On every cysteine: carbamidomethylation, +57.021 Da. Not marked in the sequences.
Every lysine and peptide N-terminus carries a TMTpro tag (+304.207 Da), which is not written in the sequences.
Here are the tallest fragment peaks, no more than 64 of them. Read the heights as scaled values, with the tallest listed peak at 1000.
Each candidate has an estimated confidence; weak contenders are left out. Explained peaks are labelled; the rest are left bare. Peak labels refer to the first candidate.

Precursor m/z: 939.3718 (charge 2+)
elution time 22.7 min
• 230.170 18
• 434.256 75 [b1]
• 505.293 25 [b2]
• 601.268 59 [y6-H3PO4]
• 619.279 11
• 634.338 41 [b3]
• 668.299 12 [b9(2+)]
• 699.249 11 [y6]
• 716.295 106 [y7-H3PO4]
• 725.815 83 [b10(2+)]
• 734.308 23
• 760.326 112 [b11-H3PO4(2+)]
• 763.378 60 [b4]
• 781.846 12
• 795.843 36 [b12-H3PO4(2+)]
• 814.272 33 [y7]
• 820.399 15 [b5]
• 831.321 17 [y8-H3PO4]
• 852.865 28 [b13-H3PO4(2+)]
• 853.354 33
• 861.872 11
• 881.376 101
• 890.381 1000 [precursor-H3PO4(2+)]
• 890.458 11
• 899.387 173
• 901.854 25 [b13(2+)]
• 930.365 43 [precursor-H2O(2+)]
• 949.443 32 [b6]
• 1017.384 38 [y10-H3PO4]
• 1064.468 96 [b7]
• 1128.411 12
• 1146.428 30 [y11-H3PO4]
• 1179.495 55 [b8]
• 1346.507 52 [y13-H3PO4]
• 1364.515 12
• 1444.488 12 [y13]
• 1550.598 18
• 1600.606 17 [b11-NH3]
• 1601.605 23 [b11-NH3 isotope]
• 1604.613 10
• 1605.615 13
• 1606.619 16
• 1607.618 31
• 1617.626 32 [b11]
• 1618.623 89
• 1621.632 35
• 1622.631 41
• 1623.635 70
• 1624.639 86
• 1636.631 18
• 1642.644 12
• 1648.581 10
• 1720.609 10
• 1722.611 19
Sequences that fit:
1. EAEEGEDDRDS[Phospho]ANG 99%
Modifications: phosphorylation on S11 | Chemical formula: C63[13C]7H110N19[15N]2O37P | Calculated mass: 1876.7285 Da | Precursor mass error: +0.3 ppm | Matched intensity: 71% | Cleavages seen: 12 of 13 | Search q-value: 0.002 | Taxon: Homo sapiens | Order taken from the database: A12-N13

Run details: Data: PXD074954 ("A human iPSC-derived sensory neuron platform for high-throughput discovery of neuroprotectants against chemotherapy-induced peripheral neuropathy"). The sample was sourced from Homo sapiens. Digested with trypsin. Acquisition: HCD on Orbitrap Ascend.